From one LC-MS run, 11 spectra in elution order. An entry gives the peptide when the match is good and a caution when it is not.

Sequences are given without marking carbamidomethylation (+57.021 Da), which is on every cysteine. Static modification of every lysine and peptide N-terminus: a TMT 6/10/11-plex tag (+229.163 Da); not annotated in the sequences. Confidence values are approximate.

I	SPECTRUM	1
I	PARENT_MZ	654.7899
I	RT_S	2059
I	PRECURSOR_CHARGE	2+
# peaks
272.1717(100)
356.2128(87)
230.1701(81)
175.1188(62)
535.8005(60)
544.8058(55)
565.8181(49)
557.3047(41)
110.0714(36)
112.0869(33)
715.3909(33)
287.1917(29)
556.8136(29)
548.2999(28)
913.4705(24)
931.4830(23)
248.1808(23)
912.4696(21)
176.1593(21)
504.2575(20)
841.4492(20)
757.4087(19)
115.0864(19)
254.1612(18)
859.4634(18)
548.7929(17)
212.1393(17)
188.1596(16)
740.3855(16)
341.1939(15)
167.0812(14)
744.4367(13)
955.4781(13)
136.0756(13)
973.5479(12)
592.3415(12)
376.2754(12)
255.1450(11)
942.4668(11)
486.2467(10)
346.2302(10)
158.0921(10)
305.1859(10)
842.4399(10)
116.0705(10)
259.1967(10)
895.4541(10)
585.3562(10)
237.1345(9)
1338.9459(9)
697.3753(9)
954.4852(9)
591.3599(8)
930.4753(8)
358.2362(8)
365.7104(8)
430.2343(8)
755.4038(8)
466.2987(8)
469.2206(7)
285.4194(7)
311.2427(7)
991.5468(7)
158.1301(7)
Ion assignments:
| m/z | ion |
|---|---|
| 112.0869 | immonium R-NH3 |
| 136.0756 | immonium Y |
| 158.0921 | y1-NH3+ |
| 175.1188 | y1+ |
| 230.1701 | cleaved tag |
| 254.1612 | y2-H2O+ |
| 255.1450 | y2-NH3+ |
| 259.1967 | a1+ |
| 272.1717 | y2+ |
| 287.1917 | b1+ |
| 305.1859 | b4-H3PO4++ |
| 341.1939 | y3-H3PO4+ |
| 356.2128 | b2-H3PO4+ |
| 504.2575 | y4-H3PO4+ |
| 757.4087 | y6-H3PO4+ |
Hits:
- GS(ph)PRYS(ph)PR: 0.98

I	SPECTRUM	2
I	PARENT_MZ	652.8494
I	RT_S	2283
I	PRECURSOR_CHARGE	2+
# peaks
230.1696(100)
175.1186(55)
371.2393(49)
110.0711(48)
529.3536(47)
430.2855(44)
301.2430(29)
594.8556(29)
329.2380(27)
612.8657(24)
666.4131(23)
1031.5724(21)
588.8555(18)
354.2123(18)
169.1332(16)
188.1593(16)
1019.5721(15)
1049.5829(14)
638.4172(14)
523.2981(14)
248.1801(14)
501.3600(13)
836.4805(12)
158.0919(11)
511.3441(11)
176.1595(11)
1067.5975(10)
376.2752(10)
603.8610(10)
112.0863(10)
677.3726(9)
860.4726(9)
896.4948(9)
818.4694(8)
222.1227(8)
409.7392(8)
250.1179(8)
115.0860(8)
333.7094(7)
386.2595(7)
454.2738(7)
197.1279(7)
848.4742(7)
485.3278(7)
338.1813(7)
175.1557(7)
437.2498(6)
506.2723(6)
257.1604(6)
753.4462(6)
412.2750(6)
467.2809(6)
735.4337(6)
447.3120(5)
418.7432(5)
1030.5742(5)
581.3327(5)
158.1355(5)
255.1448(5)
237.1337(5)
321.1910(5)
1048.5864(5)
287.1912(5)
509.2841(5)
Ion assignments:
| m/z | ion |
|---|---|
| 110.0711 | immonium H |
| 112.0863 | immonium R-NH3 |
| 158.0919 | y1-NH3+ |
| 169.1332 | internal PV-CO |
| 175.1186 | y1+ |
| 197.1279 | internal PV |
| 230.1696 | cleaved tag |
| 237.1337 | internal VH |
| 257.1604 | y2-NH3+ |
| 301.2430 | a1+ |
| 329.2380 | b1+ |
| 333.7094 | b4++ |
| 338.1813 | internal TVH |
| 354.2123 | y3-NH3+ |
| 371.2393 | y3+ |
| 412.2750 | b2-H2O+ |
| 418.7432 | b6-H3PO4++ |
| 430.2855 | b2+ |
| 454.2738 | y4-H3PO4+ |
| 501.3600 | a3+ |
| 511.3441 | b3-H2O+ |
| 529.3536 | b3+ |
| 603.8610 | precursor-H3PO4++ |
| 638.4172 | a4+ |
| 666.4131 | b4+ |
| 735.4337 | b5-H2O+ |
| 753.4462 | b5+ |
| 836.4805 | b6-H3PO4+ |
Hits:
- VTVHST(ph)PVR: 0.98

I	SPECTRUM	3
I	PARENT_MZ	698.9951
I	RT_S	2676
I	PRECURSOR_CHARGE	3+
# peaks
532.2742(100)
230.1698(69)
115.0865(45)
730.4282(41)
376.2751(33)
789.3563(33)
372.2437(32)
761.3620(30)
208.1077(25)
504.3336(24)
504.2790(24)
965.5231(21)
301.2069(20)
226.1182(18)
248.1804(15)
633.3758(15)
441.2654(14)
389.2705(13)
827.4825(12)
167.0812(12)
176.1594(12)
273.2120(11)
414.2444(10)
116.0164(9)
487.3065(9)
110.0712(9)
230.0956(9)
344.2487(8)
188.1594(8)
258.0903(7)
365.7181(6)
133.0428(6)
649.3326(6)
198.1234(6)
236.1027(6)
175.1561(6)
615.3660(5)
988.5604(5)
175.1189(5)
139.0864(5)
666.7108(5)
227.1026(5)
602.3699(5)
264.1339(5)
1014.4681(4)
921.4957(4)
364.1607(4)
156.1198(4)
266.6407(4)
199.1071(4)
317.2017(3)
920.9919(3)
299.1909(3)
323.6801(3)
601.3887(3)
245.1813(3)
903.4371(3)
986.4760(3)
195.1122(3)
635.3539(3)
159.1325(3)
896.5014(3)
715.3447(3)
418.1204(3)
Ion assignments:
| m/z | ion |
|---|---|
| 133.0428 | immonium C(cam) |
| 195.1122 | internal PP |
| 198.1234 | internal PQ-CO |
| 199.1071 | internal PE-CO |
| 226.1182 | internal PQ |
| 227.1026 | internal PE |
| 230.0956 | internal CP-CO |
| 230.1698 | cleaved tag |
| 258.0903 | internal CP |
| 273.2120 | a1+ |
| 301.2069 | b1+ |
| 344.2487 | a2+ |
| 365.7181 | y4++ |
| 372.2437 | b2+ |
| 376.2751 | y1+ |
| 414.2444 | y5++ |
| 418.1204 | internal CPC |
| 487.3065 | y2-NH3+ |
| 504.2790 | a3+ |
| 504.3336 | y2+ |
| 532.2742 | b3+ |
| 615.3660 | y3-H2O+ |
| 633.3758 | y3+ |
| 730.4282 | y4+ |
| 761.3620 | a5+ |
| 789.3563 | b5+ |
| 827.4825 | y5+ |
| 896.5014 | y6-H3PO4+ |
| 986.4760 | a7+ |
| 1014.4681 | b7+ |
Hits:
- AACPCPQSS(ph)PPEQK: 0.85
- AACPCPQS(ph)SPPEQK: 0.15
Too few site-determining ions to place the modification firmly.

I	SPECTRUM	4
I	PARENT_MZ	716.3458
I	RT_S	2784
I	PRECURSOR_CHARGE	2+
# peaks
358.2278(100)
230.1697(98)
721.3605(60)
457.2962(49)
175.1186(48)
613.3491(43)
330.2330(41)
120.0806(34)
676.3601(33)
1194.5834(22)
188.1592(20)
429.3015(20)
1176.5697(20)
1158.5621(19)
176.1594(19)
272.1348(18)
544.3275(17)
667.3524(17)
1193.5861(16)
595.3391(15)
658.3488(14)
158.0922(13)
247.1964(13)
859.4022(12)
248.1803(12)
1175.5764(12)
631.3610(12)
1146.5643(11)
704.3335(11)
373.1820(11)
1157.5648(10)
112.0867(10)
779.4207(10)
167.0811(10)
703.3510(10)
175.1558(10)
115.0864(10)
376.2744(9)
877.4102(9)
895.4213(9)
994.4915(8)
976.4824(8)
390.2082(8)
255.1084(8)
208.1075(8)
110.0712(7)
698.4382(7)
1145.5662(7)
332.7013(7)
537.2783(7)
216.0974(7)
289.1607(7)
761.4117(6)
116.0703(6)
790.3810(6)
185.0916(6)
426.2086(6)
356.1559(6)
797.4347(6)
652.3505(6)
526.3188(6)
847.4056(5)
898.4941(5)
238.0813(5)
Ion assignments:
| m/z | ion |
|---|---|
| 112.0867 | immonium R-NH3 |
| 120.0806 | immonium F |
| 158.0922 | y1-NH3+ |
| 167.0811 | internal PS-H2O |
| 175.1186 | y1+ |
| 185.0916 | internal PS |
| 216.0974 | internal TN |
| 230.1697 | cleaved tag |
| 272.1348 | y2-NH3+ |
| 289.1607 | y2+ |
| 330.2330 | a1+ |
| 358.2278 | b1+ |
| 373.1820 | y3-NH3+ |
| 390.2082 | y3+ |
| 429.3015 | a2+ |
| 457.2962 | b2+ |
| 526.3188 | b3-H2O+ |
| 537.2783 | y4+ |
| 544.3275 | b3+ |
| 613.3491 | b4-H3PO4+ |
| 667.3524 | precursor-H3PO4++ |
| 703.3510 | y6-H2O+ |
| 704.3335 | y6-NH3+ |
| 721.3605 | y6+ |
| 797.4347 | b6-H3PO4+ |
| 976.4824 | y9-H3PO4+ |
Hits:
- QVSS(ph)PSFTNR: 0.98

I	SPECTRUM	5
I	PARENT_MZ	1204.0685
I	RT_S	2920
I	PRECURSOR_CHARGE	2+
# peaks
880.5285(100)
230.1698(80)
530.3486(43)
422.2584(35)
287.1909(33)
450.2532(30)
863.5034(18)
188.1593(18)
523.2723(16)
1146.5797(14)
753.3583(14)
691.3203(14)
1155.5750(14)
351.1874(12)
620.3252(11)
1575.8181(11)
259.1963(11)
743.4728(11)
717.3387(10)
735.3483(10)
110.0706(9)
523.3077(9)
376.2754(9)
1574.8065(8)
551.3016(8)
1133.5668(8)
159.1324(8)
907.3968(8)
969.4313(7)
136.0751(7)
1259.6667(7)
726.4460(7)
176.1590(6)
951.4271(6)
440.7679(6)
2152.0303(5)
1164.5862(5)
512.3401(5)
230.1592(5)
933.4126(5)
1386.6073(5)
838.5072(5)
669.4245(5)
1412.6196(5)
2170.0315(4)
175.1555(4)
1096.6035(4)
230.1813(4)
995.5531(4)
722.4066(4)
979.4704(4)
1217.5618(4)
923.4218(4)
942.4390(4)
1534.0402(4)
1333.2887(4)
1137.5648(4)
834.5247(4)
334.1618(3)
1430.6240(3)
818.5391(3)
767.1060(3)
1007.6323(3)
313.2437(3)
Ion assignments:
| m/z | ion |
|---|---|
| 110.0706 | immonium H |
| 136.0751 | immonium Y |
| 230.1698 | cleaved tag |
| 259.1963 | a1+ |
| 287.1909 | b1+ |
| 351.1874 | internal HGR |
| 376.2754 | y1+ |
| 422.2584 | a2+ |
| 450.2532 | b2+ |
| 512.3401 | y3-H2O+ |
| 523.3077 | a3+ |
| 530.3486 | y3+ |
| 551.3016 | b3+ |
| 620.3252 | b4-H2O+ |
| 669.4245 | y4-NH3+ |
| 726.4460 | y5-NH3+ |
| 735.3483 | b5-H2O+ |
| 743.4728 | y5+ |
| 753.3583 | b5+ |
| 863.5034 | y6-NH3+ |
| 880.5285 | y6+ |
| 951.4271 | b7-H3PO4+ |
| 995.5531 | y7+ |
| 1096.6035 | y8+ |
| 1259.6667 | y9+ |
Hits:
- GYTSDS(ph)EVYTDHGRPGK: 0.55
- GYTS(ph)DSEVYTDHGRPGK: 0.40
Too few site-determining ions to place the modification firmly.

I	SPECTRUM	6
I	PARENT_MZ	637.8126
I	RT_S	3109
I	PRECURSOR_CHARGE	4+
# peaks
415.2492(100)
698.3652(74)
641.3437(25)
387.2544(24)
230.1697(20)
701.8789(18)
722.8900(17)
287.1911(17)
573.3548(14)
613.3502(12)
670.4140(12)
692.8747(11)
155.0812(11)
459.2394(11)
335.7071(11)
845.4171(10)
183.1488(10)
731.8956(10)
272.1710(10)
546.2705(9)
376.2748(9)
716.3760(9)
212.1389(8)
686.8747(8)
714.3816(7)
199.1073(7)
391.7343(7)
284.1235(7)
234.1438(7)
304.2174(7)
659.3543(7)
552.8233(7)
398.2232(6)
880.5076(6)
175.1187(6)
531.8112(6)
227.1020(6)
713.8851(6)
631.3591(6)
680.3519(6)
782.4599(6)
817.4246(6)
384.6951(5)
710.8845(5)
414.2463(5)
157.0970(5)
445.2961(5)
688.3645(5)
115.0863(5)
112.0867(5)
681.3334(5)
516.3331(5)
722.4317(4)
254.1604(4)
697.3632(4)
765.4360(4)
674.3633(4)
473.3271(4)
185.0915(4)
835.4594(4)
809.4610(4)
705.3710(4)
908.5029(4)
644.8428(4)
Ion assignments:
| m/z | ion |
|---|---|
| 112.0867 | immonium R-NH3 |
| 155.0812 | internal GP |
| 157.0970 | internal PS-CO |
| 175.1187 | y1+ |
| 185.0915 | internal PS |
| 199.1073 | internal PE-CO |
| 227.1020 | internal PE |
| 230.1697 | cleaved tag |
| 254.1604 | y2-H2O+ |
| 272.1710 | y2+ |
| 284.1235 | internal PEG |
| 287.1911 | b1+ |
| 387.2544 | a2+ |
| 391.7343 | y7++ |
| 398.2232 | b2-NH3+ |
| 414.2463 | internal SGLR |
| 415.2492 | b2+ |
| 552.8233 | y10-H3PO4++ |
| 613.3502 | a4+ |
| 641.3437 | b4+ |
| 680.3519 | b5-H2O+ |
| 681.3334 | b5-NH3+ |
| 698.3652 | b5+ |
| 765.4360 | y7-NH3+ |
| 782.4599 | y7+ |
| 880.5076 | a7+ |
| 908.5029 | b7+ |
Hits:
- GQPEGPLPSSS(ph)PRS(ph)PSGLRPR: 0.65
- GQPEGPLPS(ph)SSPRS(ph)PSGLRPR: 0.15
- GQPEGPLPSS(ph)SPRS(ph)PSGLRPR: 0.10
Too few site-determining ions to place the modification firmly.

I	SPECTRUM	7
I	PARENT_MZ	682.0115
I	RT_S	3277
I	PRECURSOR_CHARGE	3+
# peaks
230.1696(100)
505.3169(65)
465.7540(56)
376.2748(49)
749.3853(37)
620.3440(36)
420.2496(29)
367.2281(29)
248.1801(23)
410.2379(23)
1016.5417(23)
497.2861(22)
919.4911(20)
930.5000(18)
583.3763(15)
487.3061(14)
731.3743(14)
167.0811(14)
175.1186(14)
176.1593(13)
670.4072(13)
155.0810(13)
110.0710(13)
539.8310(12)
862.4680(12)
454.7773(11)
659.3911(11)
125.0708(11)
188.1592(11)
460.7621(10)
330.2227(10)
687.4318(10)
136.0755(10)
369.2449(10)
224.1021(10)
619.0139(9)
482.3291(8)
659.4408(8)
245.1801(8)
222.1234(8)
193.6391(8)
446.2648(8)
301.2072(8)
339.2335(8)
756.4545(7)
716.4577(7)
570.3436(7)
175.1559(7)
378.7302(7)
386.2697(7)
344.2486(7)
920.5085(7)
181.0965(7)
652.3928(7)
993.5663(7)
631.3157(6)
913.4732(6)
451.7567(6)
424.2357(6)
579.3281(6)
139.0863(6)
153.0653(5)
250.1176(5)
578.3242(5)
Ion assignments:
| m/z | ion |
|---|---|
| 155.0810 | internal PG |
| 193.6391 | b1++ |
| 230.1696 | cleaved tag |
| 376.2748 | y1+ |
| 386.2697 | b1+ |
| 424.2357 | b5++ |
| 465.7540 | b6-H3PO4++ |
| 482.3291 | b2-NH3+ |
| 487.3061 | y2-H2O+ |
| 505.3169 | y2+ |
| 583.3763 | b3-NH3+ |
| 620.3440 | y3+ |
| 659.4408 | a4+ |
| 670.4072 | b4-NH3+ |
| 687.4318 | b4+ |
| 731.3743 | y4-H2O+ |
| 749.3853 | y4+ |
| 862.4680 | y5+ |
| 919.4911 | y6+ |
| 930.5000 | b6-H3PO4+ |
| 1016.5417 | y7+ |
Hits:
- RLTSCT(ph)PGLEDEK: 0.99

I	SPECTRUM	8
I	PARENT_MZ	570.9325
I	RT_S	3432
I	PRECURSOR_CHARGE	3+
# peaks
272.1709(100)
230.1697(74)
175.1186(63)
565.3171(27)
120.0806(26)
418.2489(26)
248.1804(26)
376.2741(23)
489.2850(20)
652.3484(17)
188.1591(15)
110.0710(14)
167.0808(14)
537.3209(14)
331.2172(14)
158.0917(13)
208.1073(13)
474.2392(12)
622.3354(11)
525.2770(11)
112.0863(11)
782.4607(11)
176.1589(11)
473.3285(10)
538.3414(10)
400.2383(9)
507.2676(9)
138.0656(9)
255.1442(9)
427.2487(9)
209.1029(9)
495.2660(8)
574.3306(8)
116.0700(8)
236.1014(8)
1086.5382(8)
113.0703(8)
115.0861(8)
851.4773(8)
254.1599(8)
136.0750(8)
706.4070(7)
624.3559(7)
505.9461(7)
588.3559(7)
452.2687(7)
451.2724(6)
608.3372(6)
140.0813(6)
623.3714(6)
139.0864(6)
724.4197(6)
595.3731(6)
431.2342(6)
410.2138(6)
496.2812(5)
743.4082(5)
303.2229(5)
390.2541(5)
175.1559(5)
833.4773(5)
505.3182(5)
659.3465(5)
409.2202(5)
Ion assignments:
| m/z | ion |
|---|---|
| 112.0863 | immonium R-NH3 |
| 120.0806 | immonium F |
| 158.0917 | y1-NH3+ |
| 175.1186 | y1+ |
| 230.1697 | cleaved tag |
| 254.1599 | y2-H2O+ |
| 255.1442 | y2-NH3+ |
| 272.1709 | y2+ |
| 303.2229 | a1+ |
| 331.2172 | b1+ |
| 390.2541 | a2+ |
| 400.2383 | b2-H2O+ |
| 418.2489 | b2+ |
| 525.2770 | y5-H3PO4+ |
| 537.3209 | a3+ |
| 565.3171 | b3+ |
| 624.3559 | a4+ |
| 652.3484 | b4+ |
Hits:
- TSFSLS(ph)RPSS(ph)PR: 0.80
- TSFSLS(ph)RPS(ph)SPR: 0.10
- TSFSLSRPS(ph)S(ph)PR: 0.05
Too few site-determining ions to place the modification firmly.

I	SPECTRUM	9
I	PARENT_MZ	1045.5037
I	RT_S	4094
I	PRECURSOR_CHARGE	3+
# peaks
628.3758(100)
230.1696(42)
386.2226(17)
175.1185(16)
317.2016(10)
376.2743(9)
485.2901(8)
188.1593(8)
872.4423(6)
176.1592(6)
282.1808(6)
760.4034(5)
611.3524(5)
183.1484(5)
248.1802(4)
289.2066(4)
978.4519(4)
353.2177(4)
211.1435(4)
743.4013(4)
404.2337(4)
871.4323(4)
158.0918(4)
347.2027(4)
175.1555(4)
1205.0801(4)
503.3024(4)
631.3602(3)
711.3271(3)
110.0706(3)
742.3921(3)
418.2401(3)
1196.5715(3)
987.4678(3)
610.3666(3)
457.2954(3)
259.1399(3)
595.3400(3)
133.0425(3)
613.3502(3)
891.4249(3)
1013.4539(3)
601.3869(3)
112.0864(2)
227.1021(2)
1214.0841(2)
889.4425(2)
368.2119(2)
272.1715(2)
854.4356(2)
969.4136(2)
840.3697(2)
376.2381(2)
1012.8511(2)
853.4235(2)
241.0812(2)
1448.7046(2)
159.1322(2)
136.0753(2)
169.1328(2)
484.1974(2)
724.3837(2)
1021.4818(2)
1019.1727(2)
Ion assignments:
| m/z | ion |
|---|---|
| 112.0864 | immonium R-NH3 |
| 133.0425 | immonium C(cam) |
| 158.0918 | y1-NH3+ |
| 175.1185 | y1+ |
| 183.1484 | internal PL-CO |
| 211.1435 | internal PL |
| 230.1696 | cleaved tag |
| 259.1399 | y2-NH3+ |
| 282.1808 | internal PLA |
| 289.2066 | a1+ |
| 317.2016 | b1+ |
| 347.2027 | y3+ |
| 353.2177 | internal PLAA |
| 386.2226 | b2-H3PO4+ |
| 418.2401 | y4+ |
| 484.1974 | b2+ |
| 485.2901 | b3-H3PO4+ |
| 610.3666 | y6-H2O+ |
| 611.3524 | y6-NH3+ |
| 613.3502 | b4-H3PO4+ |
| 628.3758 | y6+ |
| 711.3271 | b4+ |
| 742.3921 | b5-H3PO4+ |
| 743.4013 | y7+ |
| 840.3697 | b5+ |
| 854.4356 | y8-H2O+ |
| 871.4323 | b6-H3PO4+ |
| 872.4423 | y8+ |
| 969.4136 | b6+ |
| 987.4678 | y9+ |
| 1012.8511 | precursor-H3PO4+++ |
| 1205.0801 | b18-H3PO4++ |
Hits:
- SS(ph)VQEECVSTISSSKDEDPLAATR: 0.25
- SSVQEECVSTISS(ph)SKDEDPLAATR: 0.15
- SSVQEECVS(ph)TISSSKDEDPLAATR: 0.15
- SSVQEECVSTIS(ph)SSKDEDPLAATR: 0.15
Too few site-determining ions to place the modification firmly.

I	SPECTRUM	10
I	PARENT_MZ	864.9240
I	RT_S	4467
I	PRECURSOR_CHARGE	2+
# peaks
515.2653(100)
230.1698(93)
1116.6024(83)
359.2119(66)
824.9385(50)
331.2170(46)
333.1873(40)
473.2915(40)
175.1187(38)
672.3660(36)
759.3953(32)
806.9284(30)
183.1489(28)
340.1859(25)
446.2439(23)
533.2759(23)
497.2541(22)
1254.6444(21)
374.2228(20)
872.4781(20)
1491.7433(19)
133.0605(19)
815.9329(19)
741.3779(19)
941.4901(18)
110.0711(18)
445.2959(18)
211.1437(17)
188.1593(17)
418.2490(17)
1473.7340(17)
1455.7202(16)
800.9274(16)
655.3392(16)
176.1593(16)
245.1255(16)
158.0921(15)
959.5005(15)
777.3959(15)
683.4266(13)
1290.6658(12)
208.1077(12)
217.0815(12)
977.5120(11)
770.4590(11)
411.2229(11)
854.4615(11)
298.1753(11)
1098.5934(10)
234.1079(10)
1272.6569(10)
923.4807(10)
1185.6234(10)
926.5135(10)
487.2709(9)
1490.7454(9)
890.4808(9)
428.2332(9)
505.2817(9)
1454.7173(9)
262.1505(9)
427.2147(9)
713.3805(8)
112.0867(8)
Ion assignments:
| m/z | ion |
|---|---|
| 112.0867 | immonium R-NH3 |
| 158.0921 | y1-NH3+ |
| 175.1187 | y1+ |
| 183.1489 | internal PL-CO |
| 211.1437 | internal PL |
| 230.1698 | cleaved tag |
| 245.1255 | y2-NH3+ |
| 262.1505 | y2+ |
| 331.2170 | a1+ |
| 333.1873 | y3+ |
| 340.1859 | internal PLE |
| 359.2119 | b1+ |
| 411.2229 | internal PLEA |
| 418.2490 | a2+ |
| 428.2332 | b2-H2O+ |
| 446.2439 | b2+ |
| 505.2817 | a3+ |
| 515.2653 | b3-H2O+ |
| 533.2759 | b3+ |
| 655.3392 | y6-NH3+ |
| 672.3660 | y6+ |
| 777.3959 | b5+ |
| 815.9329 | precursor-H3PO4++ |
| 872.4781 | b6-H2O+ |
| 890.4808 | b6+ |
| 959.5005 | b7-H3PO4+ |
| 1098.5934 | y10-H3PO4+ |
| 1185.6234 | y11-H3PO4+ |
| 1272.6569 | y12-H3PO4+ |
Hits:
- ESSPFLS(ph)PLEASR: 0.95

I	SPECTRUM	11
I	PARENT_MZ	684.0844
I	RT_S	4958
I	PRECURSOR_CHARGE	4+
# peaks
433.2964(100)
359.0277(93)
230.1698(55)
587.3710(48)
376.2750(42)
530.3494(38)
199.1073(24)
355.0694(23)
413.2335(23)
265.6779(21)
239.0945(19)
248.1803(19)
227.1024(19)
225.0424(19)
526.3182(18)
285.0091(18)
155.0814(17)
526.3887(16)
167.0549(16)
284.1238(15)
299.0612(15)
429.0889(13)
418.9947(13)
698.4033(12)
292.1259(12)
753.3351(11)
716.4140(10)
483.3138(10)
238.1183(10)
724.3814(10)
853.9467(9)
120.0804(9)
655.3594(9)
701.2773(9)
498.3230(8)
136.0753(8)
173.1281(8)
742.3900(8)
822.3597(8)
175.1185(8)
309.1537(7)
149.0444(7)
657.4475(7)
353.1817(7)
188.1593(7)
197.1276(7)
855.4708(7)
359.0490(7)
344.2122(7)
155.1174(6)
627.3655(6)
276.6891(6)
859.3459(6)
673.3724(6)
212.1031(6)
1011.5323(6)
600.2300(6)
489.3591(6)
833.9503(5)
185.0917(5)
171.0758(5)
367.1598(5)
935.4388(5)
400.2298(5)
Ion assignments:
| m/z | ion |
|---|---|
| 212.1031 | internal GPG |
| 230.1698 | cleaved tag |
| 265.6779 | y3++ |
| 284.1238 | internal PEG |
| 344.2122 | b1+ |
| 376.2750 | y1+ |
| 413.2335 | b2-H3PO4+ |
| 433.2964 | y2+ |
| 526.3182 | b3-H3PO4+ |
| 530.3494 | y3+ |
| 587.3710 | y4+ |
| 655.3594 | b4-H3PO4+ |
| 698.4033 | y5-H2O+ |
| 716.4140 | y5+ |
| 742.3900 | b5-H3PO4+ |
| 753.3351 | b4+ |
| 822.3597 | b5-H2O+ |
| 855.4708 | b6-H3PO4+ |
| 935.4388 | b6-H2O+ |
Hits:
- NS(ph)LESISSIDRELS(ph)PEGPGK: 0.55
- NS(ph)LESISS(ph)IDRELSPEGPGK: 0.20
- NS(ph)LESIS(ph)SIDRELSPEGPGK: 0.20
Too few site-determining ions to place the modification firmly.

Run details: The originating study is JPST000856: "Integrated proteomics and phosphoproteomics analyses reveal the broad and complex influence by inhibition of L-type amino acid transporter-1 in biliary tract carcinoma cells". The biological source of the sample is Homo sapiens. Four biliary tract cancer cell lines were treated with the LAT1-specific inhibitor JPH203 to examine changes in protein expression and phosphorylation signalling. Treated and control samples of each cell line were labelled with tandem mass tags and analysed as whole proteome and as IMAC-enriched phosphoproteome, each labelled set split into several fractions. Conditions of this sample: strain: KKU-100; material: biliary tract cancer cells; extract: IMAC phosphopeptide enrichment. Cleavage enzyme: trypsin. The data come from Q Exactive.